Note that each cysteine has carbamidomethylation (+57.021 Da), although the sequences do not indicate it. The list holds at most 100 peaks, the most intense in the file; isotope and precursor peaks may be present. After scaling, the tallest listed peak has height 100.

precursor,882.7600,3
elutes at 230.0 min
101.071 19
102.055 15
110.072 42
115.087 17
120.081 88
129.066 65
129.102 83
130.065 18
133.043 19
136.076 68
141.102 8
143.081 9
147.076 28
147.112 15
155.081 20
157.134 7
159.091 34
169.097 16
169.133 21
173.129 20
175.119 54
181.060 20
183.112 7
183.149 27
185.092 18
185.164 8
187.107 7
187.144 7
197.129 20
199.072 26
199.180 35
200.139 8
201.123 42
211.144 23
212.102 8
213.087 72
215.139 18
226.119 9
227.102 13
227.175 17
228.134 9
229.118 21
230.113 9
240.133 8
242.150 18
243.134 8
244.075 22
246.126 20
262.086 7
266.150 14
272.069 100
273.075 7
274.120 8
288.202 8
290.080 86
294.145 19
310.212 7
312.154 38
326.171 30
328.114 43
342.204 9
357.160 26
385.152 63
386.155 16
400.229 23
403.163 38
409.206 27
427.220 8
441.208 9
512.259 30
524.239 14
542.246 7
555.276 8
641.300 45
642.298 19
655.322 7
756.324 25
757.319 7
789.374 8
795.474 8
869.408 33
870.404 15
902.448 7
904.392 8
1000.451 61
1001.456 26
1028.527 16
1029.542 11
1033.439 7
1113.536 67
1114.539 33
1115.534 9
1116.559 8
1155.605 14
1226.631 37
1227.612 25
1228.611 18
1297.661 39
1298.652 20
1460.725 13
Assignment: ECLIDPDLTQYAIIMLDEAHER via the M+1 peak
Conf.: fairly high
Calculated mass: 2644.2513 Da; Bonds covered: 12 of 21; Source protein: ATP-dependent RNA helicase DHX8 (DHX8, Q14562); Protein positions: 669-690; Organism: Homo sapiens; Observed mass: 2645.258 Da (M+1 peak); Order not shown by the fragments: E1-C2, I4-Q10, A19-E21
Peaks accounted for:
b2-H2O	272.069
b2	290.080
immonium Y	136.076
y9	1113.536
b3-H2O	385.152
y8	1000.451
y1	175.119
y5	641.300
internal-DPD	328.114
immonium H	110.072
y11	1297.661
b3	403.163
y5-H2O++	312.154
y10	1226.631
y9 isotope	1114.539
y7	869.408
y4	512.259
internal-IDP	326.171
y8 isotope	1001.456
y6	756.324
immonium C(cam)	133.043
y5 isotope	642.298
immonium Q	101.071
b3-H2O isotope	386.155
y7 isotope	870.404
a1	102.055
y12	1460.725
internal-LID	342.204
y9 2nd isotope	1115.534
internal-PDLTQ	555.276
internal-PDLT	427.220
a2	262.086
b2-H2O isotope	273.075

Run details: Species sampled: Homo sapiens. Sample details: material: fibroblast cells; treatment: interleukin 1-beta; extract: nuclear protein fraction; method: data-dependent LC-MS/MS, Q Exactive, label-free. The digestion used trypsin. The spectra were recorded with HCD fragmentation.